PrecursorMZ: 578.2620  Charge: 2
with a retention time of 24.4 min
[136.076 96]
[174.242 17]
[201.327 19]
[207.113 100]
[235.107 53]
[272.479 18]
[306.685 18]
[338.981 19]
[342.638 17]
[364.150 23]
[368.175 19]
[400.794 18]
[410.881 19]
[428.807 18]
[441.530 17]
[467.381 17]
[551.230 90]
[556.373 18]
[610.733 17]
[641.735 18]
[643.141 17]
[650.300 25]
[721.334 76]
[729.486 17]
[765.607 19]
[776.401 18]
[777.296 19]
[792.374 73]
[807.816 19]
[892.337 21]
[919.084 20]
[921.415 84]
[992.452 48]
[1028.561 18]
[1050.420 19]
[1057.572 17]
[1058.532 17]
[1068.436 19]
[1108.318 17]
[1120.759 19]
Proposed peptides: {"YAEAAVSSDDK": "almost certain, 99%"}
Modified residues: none; Elemental formula: C48H74N12O21; Mass error: +0.3 ppm; Protein: 30S ribosomal protein 3, chloroplastic (CHLRE_02g083950v5, A8I8A3); Position in protein: 151-161
Peak annotations:
immonium Y	136.076
a2	207.113
b2	235.107
b3	364.150
y5	551.230
y6	650.300
y7	721.334
y8	792.374
y9	921.415
y10	992.452

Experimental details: The sample was obtained from Chlamydomonas reinhardtii. Conditions of this sample: material: soluble secretome of mating gametes; extract: SDS-PAGE gel slice, tryptic digest. The proteins underwent trypsin digestion. Instrument of acquisition: Orbitrap Fusion.